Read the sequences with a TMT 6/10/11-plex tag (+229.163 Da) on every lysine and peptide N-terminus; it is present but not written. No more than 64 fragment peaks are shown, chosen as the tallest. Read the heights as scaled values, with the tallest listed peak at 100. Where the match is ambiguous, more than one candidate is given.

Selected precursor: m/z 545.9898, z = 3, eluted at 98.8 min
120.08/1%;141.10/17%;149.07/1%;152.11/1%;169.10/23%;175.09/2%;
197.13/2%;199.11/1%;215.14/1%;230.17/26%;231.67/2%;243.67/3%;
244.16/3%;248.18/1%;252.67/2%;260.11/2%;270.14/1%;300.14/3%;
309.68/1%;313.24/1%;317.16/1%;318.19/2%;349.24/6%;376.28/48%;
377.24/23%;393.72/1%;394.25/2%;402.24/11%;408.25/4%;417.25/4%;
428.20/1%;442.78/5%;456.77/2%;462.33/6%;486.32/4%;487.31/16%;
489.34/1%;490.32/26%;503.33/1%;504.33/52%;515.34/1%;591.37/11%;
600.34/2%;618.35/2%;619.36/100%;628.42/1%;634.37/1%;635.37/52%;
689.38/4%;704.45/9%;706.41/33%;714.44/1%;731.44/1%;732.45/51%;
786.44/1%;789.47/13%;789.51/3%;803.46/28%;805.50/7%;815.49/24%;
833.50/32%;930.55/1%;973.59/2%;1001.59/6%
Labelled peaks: 376.28 [y1+ +K]; 504.33 [y2+ +Q]; 252.67 [y2++]; 635.37 [y3+ +M]; 318.19 [y3++]; 706.41 [y4+ +A]; 803.46 [y5+ +P]; 402.24 [y5++]; 377.24 [b1+ +F]; 490.32 [b2+ +I]; 619.36 [b3+ +E]; 732.45 [b4+ +L]; 833.50 [b5+ +T]; 930.55 [b6+ +P]; 1001.59 [b7+ +A]; 486.32 [y2-H2O+]; 487.31 [y2-NH3+]; 244.16 [y2-NH3++]; 618.35 [y3-NH3+]; 309.68 [y3-NH3++]; 689.38 [y4-NH3+]; 786.44 [y5-NH3+]; 393.72 [y5-NH3++]; 714.44 [b4-H2O+]; 815.49 [b5-H2O+]; 349.24 [a1+]; 462.33 [a2+]; 591.37 [a3+]; 704.45 [a4+]; 805.50 [a5+]; 973.59 [a7+]; 141.10 [int. PA-CO]; 169.10 [int. PA]; 197.13 [int. LT-H2O]; 199.11 [int. TP]; 215.14 [int. LT]; 260.11 [int. MQ]; 270.14 [int. TPA]; 300.14 [int. PAM]; 428.20 [int. PAMQ]; 120.08 [imm(F)]; 230.17 [whole tag]
Peptide matches:
* FIELTPAMQK: 99%
PTMs: only the fixed ones; Elemental formula: C70[13C]8H128N14[15N]2O19S; Explained intensity: 92%; Bonds covered: 9 of 9; Source protein: COP9 signalosome complex subunit 7 (CSN7, Q9V4S8); Organism: Drosophila melanogaster; Neutral mass: 1634.948 Da; Order not fixed by the main ion series: none

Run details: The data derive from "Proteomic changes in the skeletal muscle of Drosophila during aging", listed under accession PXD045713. The sample was taken from Drosophila melanogaster. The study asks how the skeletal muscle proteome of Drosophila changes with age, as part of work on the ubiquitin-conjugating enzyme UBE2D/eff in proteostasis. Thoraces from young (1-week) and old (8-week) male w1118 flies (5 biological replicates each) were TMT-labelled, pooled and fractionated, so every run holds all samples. Sample details: run type: fraction series; strain: w1118; material: thorax (skeletal muscle), male; mixed conditions: age 1 week and 8 weeks; fraction: 8. Digestion protease: trypsin. The mass spectrometer used was Orbitrap Fusion, with HCD as the fragmentation method.